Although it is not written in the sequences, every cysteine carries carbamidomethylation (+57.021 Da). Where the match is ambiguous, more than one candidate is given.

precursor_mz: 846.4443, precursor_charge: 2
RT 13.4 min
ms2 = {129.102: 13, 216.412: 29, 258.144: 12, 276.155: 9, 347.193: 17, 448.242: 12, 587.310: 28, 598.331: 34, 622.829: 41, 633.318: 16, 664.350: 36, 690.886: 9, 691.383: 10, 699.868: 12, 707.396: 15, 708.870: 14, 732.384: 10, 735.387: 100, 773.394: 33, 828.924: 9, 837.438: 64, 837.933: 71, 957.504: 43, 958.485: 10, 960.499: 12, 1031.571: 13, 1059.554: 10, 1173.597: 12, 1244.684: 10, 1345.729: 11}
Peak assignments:
ion	m/z
y1-H2O	129.102
y2-H2O	258.144
y2	276.155
y3	347.193
y4	448.242
b10++	587.310
b5	598.331
b11++	622.829
y6	633.318
b12-H2O++	664.350
b13-H2O++	699.868
a6	707.396
b13++	708.870
y7	732.384
b6	735.387
b14++	773.394
precursor-H2O++	837.438
precursor-NH3++	837.933
y9	957.504
b8	960.499
a9	1031.571
b9	1059.554
b10	1173.597
Match: ERLAQHPQVNATAEK (firm, 99%)
PTMs: none
Elemental formula: C71H118N24O24
Theoretical neutral mass: 1690.8751 Da
Mass error: -0.6 ppm
Share of listed intensity explained: 88%
Bonds covered: 9 of 14
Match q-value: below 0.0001
Protein: Uncharacterized protein (FRAAL0364, Q0RTQ8)
Position in protein: 158-172
Species: Frankia alni

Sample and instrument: Species sampled: Frankia alni ACN14a. Sample details: strain: ACN14a. Enzymatic digestion was performed using trypsin. Tandem mass spectra were obtained on Q Exactive.